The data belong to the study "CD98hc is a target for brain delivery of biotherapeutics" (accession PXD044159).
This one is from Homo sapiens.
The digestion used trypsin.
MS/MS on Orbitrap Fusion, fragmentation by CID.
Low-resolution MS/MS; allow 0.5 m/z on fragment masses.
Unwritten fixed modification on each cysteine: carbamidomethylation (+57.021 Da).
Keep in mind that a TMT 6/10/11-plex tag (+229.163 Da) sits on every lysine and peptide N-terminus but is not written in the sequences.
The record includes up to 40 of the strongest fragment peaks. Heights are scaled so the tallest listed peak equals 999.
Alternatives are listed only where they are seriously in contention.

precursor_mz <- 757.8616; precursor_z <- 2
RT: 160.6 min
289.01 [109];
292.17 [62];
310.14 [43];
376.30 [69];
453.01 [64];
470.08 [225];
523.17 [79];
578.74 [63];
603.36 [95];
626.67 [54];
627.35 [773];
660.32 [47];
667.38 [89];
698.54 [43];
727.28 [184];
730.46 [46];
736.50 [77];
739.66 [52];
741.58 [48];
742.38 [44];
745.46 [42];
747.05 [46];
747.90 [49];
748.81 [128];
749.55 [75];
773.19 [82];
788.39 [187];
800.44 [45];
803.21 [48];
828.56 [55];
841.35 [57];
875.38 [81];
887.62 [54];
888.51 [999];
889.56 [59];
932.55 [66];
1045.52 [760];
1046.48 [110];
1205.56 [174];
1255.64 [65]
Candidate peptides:
1. YFTFSGICQY (99%)
Mods: only the fixed ones; Chemical formula: C69[13C]4H100N13[15N]O19S; Theoretical neutral mass: 1513.7114 Da; Share of listed intensity explained: 37%; Protein match: von Willebrand factor (VWF, P04275); Location: 403-412; Organism: Homo sapiens; Peptide ends: one end was not made by the enzyme
Matched peaks:
m/z 292.17: y2-18
m/z 310.14: y2
m/z 470.08: y3
m/z 727.28: y6
m/z 748.81: p-18^2
m/z 788.39: b4
m/z 875.38: b5
m/z 932.55: b6
m/z 1045.52: b7
m/z 1046.48: b7 13C
m/z 1205.56: b8